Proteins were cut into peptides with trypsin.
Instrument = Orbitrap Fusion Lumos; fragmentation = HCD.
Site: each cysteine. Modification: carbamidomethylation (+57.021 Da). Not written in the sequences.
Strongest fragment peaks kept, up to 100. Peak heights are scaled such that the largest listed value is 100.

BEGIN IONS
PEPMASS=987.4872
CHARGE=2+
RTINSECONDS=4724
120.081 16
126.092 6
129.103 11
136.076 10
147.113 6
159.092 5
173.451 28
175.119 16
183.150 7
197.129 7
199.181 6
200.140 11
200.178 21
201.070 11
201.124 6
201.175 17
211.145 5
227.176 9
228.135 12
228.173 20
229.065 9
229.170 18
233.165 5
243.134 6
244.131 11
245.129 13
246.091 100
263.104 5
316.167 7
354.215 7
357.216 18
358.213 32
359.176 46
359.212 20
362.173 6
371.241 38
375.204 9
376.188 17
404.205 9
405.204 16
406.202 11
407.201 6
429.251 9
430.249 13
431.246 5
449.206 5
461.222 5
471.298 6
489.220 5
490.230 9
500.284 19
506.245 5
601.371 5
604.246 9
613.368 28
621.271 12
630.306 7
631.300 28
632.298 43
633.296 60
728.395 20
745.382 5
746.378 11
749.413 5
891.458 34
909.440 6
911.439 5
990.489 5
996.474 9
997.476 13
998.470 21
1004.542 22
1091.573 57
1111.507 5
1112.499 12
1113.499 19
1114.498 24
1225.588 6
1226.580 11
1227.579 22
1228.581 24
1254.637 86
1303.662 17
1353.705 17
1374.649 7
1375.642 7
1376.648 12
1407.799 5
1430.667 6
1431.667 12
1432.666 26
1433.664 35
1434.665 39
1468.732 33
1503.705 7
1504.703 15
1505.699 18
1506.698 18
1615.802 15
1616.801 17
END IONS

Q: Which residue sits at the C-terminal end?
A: Arginine [R].

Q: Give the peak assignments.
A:
120.08	F immonium
136.08	Y immonium
175.12	y1
229.07	b2-NH3
246.09	b2
354.22	y3-NH3
359.18	b3
362.17	internal-FDV
371.24	y3
375.20	internal-NLF
376.19	internal-LFD
489.22	b4-NH3
490.23	internal-NLFD
500.28	y4
506.25	b4
604.25	b5-NH3
613.37	y5
621.27	b5
728.40	y6
891.46	y7
1004.54	y8
1091.57	y9
1228.58	b10-H2O
1254.64	y10
1353.71	y11
1468.73	y12
1615.80	y13
1616.80	y13 iso1

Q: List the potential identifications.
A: {"MNLFDVYSLYDIEPVR": "99%"}